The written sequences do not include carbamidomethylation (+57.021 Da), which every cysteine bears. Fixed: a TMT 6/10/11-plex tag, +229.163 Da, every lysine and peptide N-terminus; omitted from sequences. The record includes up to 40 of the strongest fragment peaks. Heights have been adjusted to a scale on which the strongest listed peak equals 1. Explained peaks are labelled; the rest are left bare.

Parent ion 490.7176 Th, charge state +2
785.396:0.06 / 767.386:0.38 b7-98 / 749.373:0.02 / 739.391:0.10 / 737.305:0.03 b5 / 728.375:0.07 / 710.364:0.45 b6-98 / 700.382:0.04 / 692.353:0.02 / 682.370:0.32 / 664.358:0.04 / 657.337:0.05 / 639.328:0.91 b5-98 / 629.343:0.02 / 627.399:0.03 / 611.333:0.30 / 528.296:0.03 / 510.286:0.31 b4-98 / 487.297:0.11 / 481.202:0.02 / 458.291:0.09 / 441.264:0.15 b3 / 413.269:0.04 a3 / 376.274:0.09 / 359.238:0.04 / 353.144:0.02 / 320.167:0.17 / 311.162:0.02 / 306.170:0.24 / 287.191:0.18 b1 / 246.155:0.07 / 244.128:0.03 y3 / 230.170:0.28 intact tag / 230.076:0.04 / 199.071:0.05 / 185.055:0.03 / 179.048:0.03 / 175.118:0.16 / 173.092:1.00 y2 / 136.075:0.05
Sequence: GPGS(+79.97)EAGP 99%
Mass error: -0.9 ppm
Matched intensity: 62%
Bond coverage: 4 of 7
Precursor neutral mass: 979.421 Da

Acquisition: The sample material stems from Homo sapiens. Experimental condition: material: cells; medium: IMDM with GlutaMAX and 10% fetal bovine serum; extract: pSer/pThr phosphopeptides (Ti4+-IMAC). Cleaved with trypsin. Acquired on Q Exactive Plus with HCD.